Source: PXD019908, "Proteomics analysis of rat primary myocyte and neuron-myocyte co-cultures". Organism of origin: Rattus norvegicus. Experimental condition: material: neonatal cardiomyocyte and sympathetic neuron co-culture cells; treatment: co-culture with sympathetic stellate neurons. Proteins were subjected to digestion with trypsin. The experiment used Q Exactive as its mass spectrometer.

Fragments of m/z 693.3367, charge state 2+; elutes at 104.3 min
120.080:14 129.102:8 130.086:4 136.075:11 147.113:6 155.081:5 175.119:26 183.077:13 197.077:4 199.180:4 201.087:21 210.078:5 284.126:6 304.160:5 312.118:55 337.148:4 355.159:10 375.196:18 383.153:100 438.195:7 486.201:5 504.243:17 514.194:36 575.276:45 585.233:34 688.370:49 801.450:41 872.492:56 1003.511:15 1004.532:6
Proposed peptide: (pyro)-QAEAMALLAEAER (confidence 99%)
Elemental formula: C58H96N16O21S; Calculated monoisotopic mass: 1384.6657 Da; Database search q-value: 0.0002; From protein: Alpha-soluble NSF attachment protein (Napa, P54921); Residues: 7-19; Protein's organism: Rattus norvegicus
Identified fragments: 155.08 [a2]; 175.12 [y1]; 183.08 [b2]; 201.09 [int AE]; 284.13 [a3]; 304.16 [y2]; 312.12 [b3]; 355.16 [a4]; 375.20 [y3]; 383.15 [b4]; 486.20 [a5]; 504.24 [y4]; 514.19 [b5]; 575.28 [y5]; 585.23 [b6]; 688.37 [y6]; 801.45 [y7]; 872.49 [y8]; 1003.51 [y9]